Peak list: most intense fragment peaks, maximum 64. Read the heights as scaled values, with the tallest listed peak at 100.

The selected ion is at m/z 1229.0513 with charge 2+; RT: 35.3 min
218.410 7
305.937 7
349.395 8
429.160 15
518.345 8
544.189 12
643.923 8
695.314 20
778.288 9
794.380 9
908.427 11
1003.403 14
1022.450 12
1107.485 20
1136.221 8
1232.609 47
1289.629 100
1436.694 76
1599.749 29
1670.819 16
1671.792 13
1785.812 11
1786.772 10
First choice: VGSPSEDDAYFGPLNNVNQYDR (0.99)
Modified residues: none; Chemical formula: C106H153N29O39; Calculated mass: 2456.0880 Da; Intensity explained: 84%; Backbone bonds with an ion: 11 of 21; Residues the ladder does not order: V1-S3, P4-D7, P13-L14, N18-R22
Fragment matches: y5 at 695.314, y6 at 794.380, y7 at 908.427, y8 at 1022.450, y10 at 1232.609, y11 at 1289.629, y12 at 1436.694, y13 at 1599.749, y14 at 1670.819, y15 at 1785.812, y19^2 at 1107.485, b10-H2O at 1003.403, internal PSED at 429.160, internal PSEDD at 544.189

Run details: The sample was obtained from Ferrimicrobium acidiphilum DSM 19497. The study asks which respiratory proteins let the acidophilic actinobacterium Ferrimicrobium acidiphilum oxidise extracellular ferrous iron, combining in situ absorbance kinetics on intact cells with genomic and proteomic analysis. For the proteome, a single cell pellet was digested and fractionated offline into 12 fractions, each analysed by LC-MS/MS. Experimental condition: strain: DSM 19497; material: cells. Peptides were generated by digestion with trypsin. Note that the data were acquired on Orbitrap Fusion with HCD fragmentation.